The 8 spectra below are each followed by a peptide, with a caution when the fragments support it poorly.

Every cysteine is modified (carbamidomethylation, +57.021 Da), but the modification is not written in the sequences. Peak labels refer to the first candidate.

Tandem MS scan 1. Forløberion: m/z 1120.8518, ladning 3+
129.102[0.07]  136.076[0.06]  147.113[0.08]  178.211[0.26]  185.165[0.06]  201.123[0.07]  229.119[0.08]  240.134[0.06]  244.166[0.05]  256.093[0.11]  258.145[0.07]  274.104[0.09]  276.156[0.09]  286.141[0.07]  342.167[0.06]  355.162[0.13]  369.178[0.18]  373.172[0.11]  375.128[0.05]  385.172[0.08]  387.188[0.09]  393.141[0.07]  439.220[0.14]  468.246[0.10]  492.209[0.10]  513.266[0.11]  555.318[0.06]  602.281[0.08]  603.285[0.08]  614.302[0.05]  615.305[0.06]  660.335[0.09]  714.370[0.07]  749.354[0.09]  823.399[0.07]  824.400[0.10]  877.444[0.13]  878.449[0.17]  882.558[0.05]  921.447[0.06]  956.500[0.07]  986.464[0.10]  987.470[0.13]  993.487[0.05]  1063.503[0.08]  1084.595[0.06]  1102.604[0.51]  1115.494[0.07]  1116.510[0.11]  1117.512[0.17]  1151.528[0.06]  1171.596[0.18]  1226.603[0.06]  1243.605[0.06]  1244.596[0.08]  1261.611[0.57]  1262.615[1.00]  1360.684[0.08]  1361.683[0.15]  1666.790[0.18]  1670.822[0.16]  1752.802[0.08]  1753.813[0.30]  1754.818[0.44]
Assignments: no ion series assigned
ID: no confident match

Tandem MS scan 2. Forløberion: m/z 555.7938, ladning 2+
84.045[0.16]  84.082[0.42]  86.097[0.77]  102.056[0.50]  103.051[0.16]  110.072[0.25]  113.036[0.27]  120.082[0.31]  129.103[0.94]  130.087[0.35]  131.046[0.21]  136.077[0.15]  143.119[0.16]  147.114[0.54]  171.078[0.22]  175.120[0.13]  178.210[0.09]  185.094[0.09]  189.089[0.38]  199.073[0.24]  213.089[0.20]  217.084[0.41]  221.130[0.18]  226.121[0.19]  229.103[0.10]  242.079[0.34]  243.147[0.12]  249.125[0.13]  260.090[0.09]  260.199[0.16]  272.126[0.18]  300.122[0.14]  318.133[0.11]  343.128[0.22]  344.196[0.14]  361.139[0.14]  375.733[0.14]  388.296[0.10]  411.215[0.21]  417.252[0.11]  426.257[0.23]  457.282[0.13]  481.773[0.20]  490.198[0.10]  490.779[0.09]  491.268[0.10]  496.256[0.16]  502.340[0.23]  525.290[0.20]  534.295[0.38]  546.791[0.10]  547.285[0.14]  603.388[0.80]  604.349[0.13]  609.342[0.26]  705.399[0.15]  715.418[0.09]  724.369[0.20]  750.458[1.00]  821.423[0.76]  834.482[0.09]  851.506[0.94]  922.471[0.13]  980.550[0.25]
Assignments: 147.114 -> y(1) +K | 260.199 -> y(2) +L | 388.296 -> y(3) +K | 502.340 -> y(4) +N | 603.388 -> y(5) +T | 750.458 -> y(6) +F | 375.733 -> y(6)^2 | 851.506 -> y(7) +T | 426.257 -> y(7)^2 | 980.550 -> y(8) +E | 490.779 -> y(8)^2 | 129.103 -> y(1)-H2O | 130.087 -> y(1)-NH3 | 834.482 -> y(7)-NH3 | 417.252 -> y(7)-H2O^2 | 481.773 -> y(8)-H2O^2 | 102.056 -> a(1) | 546.791 -> precursor-NH3^2 | 221.130 -> internal TF-CO | 243.147 -> internal NK | 249.125 -> internal TF | 344.196 -> internal TNK | 457.282 -> internal TNKL | 491.268 -> internal FTNK | 84.045 -> Imm-E-H2O | 84.082 -> Imm-K-NH3 | 86.097 -> Imm-L/I | 120.082 -> Imm-F | 547.285 -> precursor-NH3^2 isotope
ID: [+42.0106]-SETFTNKLK picked at isotope +1 (highly likely)

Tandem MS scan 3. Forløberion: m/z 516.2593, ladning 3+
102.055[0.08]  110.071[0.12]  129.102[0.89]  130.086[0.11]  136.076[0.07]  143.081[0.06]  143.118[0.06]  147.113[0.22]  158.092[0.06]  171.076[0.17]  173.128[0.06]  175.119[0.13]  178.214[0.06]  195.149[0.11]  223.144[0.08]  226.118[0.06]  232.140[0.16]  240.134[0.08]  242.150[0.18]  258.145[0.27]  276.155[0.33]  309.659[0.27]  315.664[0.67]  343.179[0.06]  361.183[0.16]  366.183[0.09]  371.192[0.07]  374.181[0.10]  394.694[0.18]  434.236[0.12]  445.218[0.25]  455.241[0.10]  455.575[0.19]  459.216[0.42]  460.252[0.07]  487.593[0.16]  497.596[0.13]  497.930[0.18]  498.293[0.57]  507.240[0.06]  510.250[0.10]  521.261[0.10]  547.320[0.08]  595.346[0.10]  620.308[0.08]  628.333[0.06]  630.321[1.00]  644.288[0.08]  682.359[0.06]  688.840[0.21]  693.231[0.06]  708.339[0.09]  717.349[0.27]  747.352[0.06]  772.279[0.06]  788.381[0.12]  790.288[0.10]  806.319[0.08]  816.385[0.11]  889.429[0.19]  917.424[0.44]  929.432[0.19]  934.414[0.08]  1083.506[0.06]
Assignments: no ion series assigned
ID: no confident match

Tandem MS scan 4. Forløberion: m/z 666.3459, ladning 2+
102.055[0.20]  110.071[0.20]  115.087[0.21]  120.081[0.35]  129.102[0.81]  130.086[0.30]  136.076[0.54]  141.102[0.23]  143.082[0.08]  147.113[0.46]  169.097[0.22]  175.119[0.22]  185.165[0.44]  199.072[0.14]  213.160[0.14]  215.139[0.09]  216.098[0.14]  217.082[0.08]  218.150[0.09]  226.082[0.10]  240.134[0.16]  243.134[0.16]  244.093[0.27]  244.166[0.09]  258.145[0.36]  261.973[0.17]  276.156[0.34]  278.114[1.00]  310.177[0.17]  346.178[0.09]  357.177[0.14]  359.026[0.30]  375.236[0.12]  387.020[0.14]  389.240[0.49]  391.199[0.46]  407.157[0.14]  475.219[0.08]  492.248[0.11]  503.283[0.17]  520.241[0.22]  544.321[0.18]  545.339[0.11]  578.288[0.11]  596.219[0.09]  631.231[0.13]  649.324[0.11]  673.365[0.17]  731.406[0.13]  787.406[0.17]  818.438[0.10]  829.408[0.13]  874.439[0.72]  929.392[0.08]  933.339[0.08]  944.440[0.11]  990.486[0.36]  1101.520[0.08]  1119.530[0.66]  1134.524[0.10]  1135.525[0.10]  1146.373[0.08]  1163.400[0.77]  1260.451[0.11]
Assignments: no ion series assigned
ID: unassigned

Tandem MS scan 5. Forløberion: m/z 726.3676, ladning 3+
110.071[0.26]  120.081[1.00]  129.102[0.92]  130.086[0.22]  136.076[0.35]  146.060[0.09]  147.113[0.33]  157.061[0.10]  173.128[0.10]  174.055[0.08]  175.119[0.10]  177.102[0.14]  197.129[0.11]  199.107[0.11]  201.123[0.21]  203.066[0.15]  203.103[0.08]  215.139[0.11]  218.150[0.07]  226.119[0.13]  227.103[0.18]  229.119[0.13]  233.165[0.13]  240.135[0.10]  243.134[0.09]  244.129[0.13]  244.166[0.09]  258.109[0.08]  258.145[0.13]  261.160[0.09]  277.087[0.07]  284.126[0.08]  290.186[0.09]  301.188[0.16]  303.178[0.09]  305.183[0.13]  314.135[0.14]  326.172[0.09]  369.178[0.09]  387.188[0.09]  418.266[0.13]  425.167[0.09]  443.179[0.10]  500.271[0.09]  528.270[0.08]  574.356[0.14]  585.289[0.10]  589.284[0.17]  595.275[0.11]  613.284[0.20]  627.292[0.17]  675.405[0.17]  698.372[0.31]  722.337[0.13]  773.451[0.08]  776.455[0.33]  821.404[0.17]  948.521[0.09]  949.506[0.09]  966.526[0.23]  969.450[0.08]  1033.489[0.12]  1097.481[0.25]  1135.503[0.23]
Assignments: no ion series assigned
ID: not identified

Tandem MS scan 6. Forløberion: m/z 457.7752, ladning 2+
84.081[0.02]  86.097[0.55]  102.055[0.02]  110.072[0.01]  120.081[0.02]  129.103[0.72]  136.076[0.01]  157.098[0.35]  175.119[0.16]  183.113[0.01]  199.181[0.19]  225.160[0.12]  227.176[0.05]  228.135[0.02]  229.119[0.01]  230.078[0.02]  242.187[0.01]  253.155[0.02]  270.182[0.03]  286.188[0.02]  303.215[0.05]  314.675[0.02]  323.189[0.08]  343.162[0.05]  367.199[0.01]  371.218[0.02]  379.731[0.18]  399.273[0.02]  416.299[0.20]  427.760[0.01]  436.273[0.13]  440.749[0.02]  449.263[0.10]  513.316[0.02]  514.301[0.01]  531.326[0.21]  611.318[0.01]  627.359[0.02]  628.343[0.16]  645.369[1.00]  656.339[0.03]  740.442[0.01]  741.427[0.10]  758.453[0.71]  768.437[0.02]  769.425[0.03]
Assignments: 175.119 -> y(1) +R | 303.215 -> y(2) +K | 416.299 -> y(3) +L | 531.326 -> y(4) +D | 645.369 -> y(5) +N | 323.189 -> y(5)^2 | 758.453 -> y(6) +I | 379.731 -> y(6)^2 | 286.188 -> y(2)-NH3 | 399.273 -> y(3)-NH3 | 513.316 -> y(4)-H2O | 514.301 -> y(4)-NH3 | 627.359 -> y(5)-H2O | 628.343 -> y(5)-NH3 | 314.675 -> y(5)-NH3^2 | 740.442 -> y(6)-H2O | 741.427 -> y(6)-NH3 | 371.218 -> y(6)-NH3^2 | 228.135 -> internal IN | 229.119 -> internal DL | 230.078 -> internal ND | 242.187 -> internal LK | 343.162 -> internal IND | 84.081 -> Imm-K-NH3 | 86.097 -> Imm-L/I
ID: [+42.0106]-IINDLKR picked at isotope +1 (highly likely)

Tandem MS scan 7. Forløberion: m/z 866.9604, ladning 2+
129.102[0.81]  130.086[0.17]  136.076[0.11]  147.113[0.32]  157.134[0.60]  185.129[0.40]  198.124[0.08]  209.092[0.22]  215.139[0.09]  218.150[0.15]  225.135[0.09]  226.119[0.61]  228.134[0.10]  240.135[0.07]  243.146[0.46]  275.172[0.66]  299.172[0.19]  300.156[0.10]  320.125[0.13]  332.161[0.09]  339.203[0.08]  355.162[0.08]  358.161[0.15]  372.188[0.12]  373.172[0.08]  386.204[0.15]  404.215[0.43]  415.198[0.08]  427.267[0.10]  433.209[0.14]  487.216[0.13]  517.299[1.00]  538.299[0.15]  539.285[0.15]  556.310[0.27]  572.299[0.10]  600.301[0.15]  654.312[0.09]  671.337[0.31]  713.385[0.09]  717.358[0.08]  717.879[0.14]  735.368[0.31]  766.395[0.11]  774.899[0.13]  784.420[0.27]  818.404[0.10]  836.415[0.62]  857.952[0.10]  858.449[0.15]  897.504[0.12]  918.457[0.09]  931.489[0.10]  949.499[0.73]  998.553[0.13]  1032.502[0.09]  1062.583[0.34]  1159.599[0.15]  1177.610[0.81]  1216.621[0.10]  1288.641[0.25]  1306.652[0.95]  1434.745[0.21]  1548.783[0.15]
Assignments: no ion series assigned
ID: not identified

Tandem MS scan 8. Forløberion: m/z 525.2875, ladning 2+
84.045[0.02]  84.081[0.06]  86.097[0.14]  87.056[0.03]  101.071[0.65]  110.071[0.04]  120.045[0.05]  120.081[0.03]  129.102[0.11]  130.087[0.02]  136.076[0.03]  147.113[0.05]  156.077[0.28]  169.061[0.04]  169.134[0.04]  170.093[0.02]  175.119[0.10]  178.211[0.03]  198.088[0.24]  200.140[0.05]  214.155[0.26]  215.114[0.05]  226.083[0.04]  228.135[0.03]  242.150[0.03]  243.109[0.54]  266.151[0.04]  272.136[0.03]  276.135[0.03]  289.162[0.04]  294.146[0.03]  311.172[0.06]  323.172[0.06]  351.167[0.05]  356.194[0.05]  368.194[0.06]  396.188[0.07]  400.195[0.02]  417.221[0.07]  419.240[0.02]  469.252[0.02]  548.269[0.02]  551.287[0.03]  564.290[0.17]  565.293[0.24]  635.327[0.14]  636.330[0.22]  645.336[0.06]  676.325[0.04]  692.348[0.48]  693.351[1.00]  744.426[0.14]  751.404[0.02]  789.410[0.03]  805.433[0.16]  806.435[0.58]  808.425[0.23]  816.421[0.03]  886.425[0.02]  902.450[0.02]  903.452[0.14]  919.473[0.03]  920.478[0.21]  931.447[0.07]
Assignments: 147.113 -> y(1) +K | 636.330 -> y(5) | 693.351 -> y(6) +G | 806.435 -> y(7) +I | 676.325 -> b(6) | 903.452 -> b(8) +NL | 129.102 -> y(1)-H2O | 130.087 -> y(1)-NH3 | 789.410 -> y(7)-NH3 | 886.425 -> b(8)-NH3 | 84.081 -> Imm-K-NH3 | 86.097 -> Imm-L/I | 87.056 -> Imm-N | 120.081 -> Imm-F
ID: KN[+0.9840]IGFN[+0.9840]NLK (highly likely); else KNIGFN[+0.9840]NLK picked at isotope +1 (less likely)

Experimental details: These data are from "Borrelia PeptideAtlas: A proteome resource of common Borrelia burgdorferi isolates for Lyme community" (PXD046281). Source species: Borreliella burgdorferi.